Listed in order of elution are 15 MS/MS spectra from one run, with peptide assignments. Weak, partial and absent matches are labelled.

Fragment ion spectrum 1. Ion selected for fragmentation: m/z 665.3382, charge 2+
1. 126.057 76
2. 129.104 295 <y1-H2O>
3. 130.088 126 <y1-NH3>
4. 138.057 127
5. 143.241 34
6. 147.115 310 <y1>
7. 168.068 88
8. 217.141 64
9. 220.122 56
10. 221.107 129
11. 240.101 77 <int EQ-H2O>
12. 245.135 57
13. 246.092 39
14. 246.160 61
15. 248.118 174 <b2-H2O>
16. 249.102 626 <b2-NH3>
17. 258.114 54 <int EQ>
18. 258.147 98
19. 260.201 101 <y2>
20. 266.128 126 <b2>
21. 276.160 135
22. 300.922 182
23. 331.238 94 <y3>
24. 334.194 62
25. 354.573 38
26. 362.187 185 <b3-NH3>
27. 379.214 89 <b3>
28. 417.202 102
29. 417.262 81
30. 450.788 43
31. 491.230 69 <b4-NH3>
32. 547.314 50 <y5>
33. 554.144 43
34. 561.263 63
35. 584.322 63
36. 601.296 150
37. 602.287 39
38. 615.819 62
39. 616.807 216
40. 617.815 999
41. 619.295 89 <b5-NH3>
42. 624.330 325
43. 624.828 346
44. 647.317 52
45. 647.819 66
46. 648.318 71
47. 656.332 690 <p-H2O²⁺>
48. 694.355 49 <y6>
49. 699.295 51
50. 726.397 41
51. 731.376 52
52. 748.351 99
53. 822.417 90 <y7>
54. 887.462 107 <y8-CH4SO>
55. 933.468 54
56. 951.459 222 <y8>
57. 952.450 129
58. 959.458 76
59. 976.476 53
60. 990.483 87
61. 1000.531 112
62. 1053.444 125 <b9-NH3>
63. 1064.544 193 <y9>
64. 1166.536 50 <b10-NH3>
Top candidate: QHIEQM[+15.9949]SEAIK
Reliability: 0.99
Bonds covered: 8 of 10 | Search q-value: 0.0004 | Protein match: 6-phospho-beta-glucosidase (RAK27_12910, A0AAW9K7Z4) | Location: 409-419

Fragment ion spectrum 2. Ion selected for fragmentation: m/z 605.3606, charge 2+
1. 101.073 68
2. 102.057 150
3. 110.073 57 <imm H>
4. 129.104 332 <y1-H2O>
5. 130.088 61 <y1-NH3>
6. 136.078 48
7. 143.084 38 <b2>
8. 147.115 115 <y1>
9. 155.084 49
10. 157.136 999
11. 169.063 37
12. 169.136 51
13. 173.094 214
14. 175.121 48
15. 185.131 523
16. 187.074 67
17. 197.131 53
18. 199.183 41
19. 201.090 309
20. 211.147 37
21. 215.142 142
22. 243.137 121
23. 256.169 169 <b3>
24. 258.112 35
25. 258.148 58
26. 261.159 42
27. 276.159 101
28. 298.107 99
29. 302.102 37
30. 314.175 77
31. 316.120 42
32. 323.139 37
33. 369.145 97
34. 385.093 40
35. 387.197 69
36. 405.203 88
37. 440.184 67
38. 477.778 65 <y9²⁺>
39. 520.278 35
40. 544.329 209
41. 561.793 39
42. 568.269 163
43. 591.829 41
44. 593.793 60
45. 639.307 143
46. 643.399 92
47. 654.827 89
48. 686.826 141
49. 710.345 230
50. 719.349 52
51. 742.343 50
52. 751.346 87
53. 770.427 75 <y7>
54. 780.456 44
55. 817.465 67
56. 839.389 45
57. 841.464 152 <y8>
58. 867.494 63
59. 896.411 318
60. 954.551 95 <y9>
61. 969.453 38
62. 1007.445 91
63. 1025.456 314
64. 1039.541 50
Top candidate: AAILATNHSLAK
Reliability: 0.90
Bonds covered: 5 of 11 | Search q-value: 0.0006 | Protein match: P-type Ca(2+) transporter (RAK27_10050, A0AAW9K9P9) | Location: 470-481
Probable co-eluting peptide: ALEGEAAYEEK, charge 2, m/z 605.29; its peaks: 185.13 -> b2, 276.16 -> y2, 314.18 -> b3, 405.20 -> y3, 568.27 -> y4, 639.31 -> y5, 710.35 -> y6, 839.39 -> y7, 896.41 -> y8, 1025.46 -> y9

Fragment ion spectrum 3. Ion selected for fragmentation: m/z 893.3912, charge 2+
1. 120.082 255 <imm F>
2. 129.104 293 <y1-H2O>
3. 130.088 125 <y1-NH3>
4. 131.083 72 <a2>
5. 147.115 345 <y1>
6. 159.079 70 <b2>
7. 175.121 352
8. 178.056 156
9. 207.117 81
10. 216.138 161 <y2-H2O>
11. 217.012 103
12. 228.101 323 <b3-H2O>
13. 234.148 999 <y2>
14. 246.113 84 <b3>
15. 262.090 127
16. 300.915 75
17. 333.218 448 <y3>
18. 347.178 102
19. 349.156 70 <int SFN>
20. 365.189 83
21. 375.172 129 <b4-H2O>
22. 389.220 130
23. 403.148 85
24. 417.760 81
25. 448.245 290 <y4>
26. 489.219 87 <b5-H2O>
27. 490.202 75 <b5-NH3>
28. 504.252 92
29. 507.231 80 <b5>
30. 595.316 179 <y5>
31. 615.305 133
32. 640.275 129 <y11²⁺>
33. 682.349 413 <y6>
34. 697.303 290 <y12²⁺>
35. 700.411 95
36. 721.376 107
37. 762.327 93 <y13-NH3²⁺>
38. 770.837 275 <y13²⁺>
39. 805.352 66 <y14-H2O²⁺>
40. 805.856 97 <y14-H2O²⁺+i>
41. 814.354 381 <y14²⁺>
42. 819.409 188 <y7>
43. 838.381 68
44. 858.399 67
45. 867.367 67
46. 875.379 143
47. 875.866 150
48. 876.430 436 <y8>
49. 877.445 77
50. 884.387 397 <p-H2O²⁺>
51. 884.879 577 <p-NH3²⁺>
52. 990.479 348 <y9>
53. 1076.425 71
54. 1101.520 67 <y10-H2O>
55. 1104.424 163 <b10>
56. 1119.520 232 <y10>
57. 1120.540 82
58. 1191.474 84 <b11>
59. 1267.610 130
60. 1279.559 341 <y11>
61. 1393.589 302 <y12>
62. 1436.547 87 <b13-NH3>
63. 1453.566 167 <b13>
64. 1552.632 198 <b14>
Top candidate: GTSFNC[+57.0215]ENGHSFDVSK
Reliability: 0.99
Bonds covered: 14 of 15 | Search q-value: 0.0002 | Protein match: Methyltransferase domain-containing protein (RAK27_15500, A0AAW9JT87) | Location: 32-47

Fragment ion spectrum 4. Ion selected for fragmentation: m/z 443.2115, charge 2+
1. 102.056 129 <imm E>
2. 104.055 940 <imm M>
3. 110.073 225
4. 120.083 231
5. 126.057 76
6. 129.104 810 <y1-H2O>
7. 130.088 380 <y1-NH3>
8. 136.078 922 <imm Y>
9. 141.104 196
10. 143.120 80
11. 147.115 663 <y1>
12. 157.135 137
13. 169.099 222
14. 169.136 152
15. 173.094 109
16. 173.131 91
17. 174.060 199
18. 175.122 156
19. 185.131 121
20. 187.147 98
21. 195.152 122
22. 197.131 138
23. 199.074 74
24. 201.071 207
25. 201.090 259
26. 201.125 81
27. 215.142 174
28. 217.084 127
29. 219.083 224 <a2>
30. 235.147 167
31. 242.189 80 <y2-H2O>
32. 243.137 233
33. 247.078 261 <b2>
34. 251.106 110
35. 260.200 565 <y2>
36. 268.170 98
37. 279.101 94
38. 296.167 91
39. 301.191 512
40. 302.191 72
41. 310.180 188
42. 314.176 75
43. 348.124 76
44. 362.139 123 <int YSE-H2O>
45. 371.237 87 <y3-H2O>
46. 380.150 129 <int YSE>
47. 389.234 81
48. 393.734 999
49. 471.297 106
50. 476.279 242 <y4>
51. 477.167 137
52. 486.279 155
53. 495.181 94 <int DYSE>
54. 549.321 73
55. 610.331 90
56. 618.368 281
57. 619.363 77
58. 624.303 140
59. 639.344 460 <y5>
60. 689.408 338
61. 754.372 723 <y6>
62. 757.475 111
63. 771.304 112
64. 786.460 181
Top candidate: MDYSELK
Reliability: 0.95
Bonds covered: 5 of 6 | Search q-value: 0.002 | Protein match: Uncharacterized protein (RAK27_14960, A0AAW9K5F7) | Location: 1-7

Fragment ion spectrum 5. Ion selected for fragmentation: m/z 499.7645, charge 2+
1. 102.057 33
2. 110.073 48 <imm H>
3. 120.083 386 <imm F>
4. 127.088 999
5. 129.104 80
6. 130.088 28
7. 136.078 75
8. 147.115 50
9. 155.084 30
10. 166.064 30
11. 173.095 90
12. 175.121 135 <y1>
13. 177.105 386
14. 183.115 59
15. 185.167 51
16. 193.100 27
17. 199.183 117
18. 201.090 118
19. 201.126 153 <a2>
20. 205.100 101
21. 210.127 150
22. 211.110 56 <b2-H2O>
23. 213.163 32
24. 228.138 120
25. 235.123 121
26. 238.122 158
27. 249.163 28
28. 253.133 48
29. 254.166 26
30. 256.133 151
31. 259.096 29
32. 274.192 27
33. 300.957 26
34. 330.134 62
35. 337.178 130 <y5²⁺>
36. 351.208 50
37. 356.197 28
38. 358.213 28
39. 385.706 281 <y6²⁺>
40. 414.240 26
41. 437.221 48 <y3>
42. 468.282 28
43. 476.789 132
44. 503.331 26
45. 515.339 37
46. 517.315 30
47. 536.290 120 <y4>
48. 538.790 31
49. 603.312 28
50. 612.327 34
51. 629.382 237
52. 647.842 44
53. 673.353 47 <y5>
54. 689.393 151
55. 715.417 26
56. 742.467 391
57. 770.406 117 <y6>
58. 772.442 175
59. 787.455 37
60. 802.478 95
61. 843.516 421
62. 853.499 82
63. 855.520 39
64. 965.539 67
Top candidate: DIPHVFDR
Reliability: 0.80

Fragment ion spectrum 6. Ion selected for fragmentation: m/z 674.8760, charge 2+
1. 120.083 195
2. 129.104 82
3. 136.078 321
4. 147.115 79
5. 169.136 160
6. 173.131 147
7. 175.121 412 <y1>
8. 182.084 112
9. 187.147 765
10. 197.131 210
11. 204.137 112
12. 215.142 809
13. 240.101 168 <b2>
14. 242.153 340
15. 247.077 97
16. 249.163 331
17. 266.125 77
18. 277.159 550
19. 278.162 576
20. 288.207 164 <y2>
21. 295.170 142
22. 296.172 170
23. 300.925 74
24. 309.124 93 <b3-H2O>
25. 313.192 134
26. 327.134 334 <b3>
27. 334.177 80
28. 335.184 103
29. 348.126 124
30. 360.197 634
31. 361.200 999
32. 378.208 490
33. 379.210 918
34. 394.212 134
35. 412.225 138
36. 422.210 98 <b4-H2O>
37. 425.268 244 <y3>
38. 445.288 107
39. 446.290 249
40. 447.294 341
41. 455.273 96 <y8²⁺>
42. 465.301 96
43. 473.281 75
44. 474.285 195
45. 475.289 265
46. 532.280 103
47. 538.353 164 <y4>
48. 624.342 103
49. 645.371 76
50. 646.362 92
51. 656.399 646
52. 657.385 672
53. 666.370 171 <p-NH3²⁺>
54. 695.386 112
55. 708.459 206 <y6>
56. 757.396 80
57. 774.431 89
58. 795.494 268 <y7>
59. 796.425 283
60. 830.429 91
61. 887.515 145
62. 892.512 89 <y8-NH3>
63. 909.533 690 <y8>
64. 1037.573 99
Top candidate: [-17.0265]-QQSINSGLLHLR
Reliability: 0.90
Bonds covered: 9 of 11 | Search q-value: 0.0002 | Protein match: Septation ring formation regulator EzrA (ezrA, A0AAW9JUH8) | Location: 400-411

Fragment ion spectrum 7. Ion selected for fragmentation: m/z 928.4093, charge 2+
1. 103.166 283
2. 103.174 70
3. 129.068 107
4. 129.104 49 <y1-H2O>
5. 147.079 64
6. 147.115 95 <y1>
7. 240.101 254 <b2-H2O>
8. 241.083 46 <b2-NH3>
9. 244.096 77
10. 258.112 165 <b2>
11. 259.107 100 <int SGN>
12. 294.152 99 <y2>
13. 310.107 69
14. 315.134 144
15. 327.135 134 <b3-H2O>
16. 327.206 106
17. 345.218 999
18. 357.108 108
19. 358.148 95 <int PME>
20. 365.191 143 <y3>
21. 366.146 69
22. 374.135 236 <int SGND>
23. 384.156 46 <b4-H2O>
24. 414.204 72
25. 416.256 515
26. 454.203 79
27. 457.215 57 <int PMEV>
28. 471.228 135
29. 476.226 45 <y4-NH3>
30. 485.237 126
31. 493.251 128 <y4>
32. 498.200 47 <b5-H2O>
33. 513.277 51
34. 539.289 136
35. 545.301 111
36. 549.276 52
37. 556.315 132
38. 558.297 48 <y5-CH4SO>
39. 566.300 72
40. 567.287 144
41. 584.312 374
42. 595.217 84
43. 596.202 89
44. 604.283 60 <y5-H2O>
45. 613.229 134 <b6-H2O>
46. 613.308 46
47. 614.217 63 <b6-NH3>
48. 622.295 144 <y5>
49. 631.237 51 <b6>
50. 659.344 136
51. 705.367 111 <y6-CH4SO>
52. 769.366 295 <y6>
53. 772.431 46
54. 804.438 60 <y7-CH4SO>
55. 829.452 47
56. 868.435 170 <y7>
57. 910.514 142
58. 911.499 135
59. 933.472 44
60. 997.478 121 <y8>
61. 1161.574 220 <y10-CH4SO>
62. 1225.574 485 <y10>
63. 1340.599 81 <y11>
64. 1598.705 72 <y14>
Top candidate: EQSGNDPMEVFEQAM[+15.9949]K
Reliability: 0.99
Bonds covered: 11 of 15 | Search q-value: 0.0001 | Protein match: Small ribosomal subunit protein uS7 (rpsG, A0AAW9K409) | Location: 52-67

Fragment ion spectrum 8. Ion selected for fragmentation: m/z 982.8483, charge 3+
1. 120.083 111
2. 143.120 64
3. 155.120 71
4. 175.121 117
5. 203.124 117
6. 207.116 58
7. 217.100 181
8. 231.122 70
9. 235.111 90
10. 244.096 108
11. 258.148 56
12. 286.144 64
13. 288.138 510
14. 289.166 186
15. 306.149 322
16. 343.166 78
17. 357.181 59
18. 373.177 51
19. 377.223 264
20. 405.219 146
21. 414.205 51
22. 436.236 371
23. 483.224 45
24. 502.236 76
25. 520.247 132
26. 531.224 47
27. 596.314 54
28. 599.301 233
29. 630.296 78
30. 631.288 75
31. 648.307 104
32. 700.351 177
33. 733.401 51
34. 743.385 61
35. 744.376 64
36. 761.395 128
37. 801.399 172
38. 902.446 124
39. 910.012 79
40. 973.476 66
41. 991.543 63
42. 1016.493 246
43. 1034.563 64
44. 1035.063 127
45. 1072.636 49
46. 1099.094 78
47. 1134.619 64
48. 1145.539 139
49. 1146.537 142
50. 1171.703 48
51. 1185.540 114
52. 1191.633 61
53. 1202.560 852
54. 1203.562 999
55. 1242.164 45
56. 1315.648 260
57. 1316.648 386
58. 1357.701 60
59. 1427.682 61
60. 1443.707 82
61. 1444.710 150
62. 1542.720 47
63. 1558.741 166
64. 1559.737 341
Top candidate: not identified

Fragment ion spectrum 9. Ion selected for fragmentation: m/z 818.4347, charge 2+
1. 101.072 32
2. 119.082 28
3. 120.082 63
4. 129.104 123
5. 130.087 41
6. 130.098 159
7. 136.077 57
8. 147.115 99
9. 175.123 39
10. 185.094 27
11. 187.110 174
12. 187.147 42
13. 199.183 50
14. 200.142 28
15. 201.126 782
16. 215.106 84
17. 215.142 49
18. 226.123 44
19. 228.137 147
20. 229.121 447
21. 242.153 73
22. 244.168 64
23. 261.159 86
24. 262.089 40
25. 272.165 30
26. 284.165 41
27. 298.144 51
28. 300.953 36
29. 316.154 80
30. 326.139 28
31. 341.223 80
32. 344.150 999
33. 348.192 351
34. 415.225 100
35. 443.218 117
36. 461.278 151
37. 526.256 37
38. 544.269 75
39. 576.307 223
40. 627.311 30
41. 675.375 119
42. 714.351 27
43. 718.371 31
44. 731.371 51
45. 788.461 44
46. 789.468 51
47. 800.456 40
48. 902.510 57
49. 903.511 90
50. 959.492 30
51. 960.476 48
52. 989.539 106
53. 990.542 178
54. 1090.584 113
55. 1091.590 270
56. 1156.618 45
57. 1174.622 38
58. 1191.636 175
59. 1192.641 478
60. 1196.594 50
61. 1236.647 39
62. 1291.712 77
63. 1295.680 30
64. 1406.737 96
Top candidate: not identified

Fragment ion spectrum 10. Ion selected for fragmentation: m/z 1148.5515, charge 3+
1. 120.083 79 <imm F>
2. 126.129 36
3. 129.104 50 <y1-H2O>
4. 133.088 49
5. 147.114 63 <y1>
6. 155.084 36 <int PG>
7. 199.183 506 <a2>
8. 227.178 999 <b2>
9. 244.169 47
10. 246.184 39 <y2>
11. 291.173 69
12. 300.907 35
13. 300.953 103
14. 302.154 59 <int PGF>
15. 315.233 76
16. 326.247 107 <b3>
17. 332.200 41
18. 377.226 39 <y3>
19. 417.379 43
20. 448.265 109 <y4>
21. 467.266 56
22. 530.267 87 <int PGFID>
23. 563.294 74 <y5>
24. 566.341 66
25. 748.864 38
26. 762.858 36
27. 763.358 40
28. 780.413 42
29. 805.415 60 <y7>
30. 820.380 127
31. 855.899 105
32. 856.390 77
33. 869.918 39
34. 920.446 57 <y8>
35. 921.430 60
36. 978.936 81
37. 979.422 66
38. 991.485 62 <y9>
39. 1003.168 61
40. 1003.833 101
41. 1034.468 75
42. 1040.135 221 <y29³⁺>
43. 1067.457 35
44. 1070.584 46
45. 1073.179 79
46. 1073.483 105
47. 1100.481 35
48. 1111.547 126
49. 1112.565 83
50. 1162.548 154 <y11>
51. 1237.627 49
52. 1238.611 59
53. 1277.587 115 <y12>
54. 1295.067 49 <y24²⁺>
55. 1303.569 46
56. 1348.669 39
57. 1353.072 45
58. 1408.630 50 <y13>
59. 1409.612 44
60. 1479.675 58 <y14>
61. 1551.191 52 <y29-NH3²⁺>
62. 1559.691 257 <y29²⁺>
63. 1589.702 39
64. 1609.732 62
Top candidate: IIVPGFIDIHSHGGYGWDAMDGNADEIDAMVK
Reliability: 0.90
Bonds covered: 15 of 31 | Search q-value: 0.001 | Protein match: N-acetylglucosamine-6-phosphate deacetylase (nagA, A0AAW9JQN7) | Location: 53-84

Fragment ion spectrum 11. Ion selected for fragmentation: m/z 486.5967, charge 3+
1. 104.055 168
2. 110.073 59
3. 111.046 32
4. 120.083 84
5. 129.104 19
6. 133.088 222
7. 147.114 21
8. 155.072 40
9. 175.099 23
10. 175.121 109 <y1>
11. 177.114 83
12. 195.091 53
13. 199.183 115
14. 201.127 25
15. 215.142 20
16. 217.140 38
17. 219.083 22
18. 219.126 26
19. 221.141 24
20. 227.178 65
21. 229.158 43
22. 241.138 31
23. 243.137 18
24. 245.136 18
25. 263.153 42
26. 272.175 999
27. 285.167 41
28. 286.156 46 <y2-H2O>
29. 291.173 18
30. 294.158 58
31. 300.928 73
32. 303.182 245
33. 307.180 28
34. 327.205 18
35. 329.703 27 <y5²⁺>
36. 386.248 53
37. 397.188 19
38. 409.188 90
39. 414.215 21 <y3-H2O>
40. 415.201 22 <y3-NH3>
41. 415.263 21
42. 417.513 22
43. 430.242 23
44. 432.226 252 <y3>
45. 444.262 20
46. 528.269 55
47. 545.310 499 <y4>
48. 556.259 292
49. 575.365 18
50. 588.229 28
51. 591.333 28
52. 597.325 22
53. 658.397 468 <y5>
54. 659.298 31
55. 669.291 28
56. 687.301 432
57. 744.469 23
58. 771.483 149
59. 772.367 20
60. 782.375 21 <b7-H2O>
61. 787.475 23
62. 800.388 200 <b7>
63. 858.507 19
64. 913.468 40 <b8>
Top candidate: DNAELEKLIQER
Reliability: 0.40

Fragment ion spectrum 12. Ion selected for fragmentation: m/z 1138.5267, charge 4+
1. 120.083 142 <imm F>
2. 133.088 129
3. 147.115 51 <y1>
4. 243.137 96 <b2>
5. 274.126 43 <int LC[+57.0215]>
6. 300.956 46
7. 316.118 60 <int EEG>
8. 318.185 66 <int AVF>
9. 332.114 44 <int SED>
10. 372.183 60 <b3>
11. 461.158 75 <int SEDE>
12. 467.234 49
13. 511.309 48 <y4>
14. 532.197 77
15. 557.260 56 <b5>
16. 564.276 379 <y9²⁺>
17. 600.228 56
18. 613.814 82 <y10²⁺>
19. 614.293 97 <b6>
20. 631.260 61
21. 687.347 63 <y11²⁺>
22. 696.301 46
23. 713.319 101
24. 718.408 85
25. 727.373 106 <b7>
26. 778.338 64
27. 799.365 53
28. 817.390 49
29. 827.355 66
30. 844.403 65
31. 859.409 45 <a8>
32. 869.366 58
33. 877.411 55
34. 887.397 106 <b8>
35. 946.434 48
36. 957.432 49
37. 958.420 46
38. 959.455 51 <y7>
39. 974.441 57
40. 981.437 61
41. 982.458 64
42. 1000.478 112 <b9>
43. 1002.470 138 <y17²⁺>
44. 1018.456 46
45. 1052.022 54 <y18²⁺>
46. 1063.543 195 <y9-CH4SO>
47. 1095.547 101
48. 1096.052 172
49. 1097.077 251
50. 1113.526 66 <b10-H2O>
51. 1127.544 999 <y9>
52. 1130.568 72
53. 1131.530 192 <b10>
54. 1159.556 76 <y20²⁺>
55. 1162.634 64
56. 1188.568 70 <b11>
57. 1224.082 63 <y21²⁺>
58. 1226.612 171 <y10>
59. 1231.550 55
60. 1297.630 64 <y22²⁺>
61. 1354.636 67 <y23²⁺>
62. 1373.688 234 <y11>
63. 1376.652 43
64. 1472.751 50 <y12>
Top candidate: IEEGQGLC[+57.0215]LMGPSEDNLNFEQSVSEDEAVFVPADM[+15.9949]WHNIK
Reliability: 0.90
Bonds covered: 22 of 39 | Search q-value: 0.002 | Protein match: Cupin type-2 domain-containing protein (BN424_mp0067, A0A1Z5AYQ9) | Location: 64-103

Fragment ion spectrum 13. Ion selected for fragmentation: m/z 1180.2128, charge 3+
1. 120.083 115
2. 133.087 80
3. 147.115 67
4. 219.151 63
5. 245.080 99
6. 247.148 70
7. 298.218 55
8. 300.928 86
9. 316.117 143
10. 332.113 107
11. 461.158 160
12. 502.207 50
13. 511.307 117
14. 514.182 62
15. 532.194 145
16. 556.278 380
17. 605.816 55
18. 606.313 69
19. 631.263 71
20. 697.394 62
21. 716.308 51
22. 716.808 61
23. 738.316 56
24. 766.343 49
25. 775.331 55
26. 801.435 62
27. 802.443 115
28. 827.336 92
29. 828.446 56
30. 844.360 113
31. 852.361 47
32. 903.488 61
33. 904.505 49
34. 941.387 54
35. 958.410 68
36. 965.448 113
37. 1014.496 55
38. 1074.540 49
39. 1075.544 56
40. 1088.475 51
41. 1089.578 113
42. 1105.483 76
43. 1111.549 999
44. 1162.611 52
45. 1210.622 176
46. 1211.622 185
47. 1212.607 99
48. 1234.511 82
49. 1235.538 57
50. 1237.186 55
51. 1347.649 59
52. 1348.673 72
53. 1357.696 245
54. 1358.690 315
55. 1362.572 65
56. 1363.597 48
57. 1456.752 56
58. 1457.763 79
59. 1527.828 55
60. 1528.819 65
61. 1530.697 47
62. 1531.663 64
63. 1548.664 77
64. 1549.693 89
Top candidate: no peptide assigned

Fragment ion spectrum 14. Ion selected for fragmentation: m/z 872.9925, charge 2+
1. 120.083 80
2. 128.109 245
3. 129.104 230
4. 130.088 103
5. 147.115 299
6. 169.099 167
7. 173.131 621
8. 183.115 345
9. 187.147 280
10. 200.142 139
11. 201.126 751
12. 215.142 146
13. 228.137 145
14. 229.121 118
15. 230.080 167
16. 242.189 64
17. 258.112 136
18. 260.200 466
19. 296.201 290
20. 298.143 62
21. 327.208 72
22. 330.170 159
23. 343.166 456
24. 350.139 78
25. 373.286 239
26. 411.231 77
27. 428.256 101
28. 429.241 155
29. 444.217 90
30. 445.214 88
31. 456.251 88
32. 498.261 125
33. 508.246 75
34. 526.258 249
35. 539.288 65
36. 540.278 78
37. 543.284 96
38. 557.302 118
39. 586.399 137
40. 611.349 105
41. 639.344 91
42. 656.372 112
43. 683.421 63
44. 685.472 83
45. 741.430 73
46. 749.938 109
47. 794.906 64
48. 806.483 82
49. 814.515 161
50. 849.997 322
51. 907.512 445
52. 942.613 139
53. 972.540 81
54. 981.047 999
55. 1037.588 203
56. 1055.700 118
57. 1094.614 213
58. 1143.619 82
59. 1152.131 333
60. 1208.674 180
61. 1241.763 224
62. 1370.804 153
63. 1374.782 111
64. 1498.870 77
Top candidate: no confident match

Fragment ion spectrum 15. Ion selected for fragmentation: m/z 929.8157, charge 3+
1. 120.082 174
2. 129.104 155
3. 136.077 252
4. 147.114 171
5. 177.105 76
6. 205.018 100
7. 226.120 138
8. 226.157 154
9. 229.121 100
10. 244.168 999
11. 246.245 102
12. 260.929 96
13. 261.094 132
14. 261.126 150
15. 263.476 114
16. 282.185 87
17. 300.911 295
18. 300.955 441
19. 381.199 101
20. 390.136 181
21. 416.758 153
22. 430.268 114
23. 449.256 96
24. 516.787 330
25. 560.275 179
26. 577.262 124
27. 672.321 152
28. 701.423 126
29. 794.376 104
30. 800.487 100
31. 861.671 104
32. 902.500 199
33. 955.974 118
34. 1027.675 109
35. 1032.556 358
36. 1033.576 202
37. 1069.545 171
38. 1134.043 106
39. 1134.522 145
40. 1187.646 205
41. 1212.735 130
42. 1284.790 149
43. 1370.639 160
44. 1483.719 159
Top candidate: no peptide assigned

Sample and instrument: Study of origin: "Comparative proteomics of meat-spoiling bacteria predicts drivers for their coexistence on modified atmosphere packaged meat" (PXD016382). Sample conditions: material: bacterial cells; medium: meat simulation medium; time: exponential growth phase. Digest: trypsin. Tandem mass spectra were obtained on Q Exactive HF-X by means of HCD fragmentation.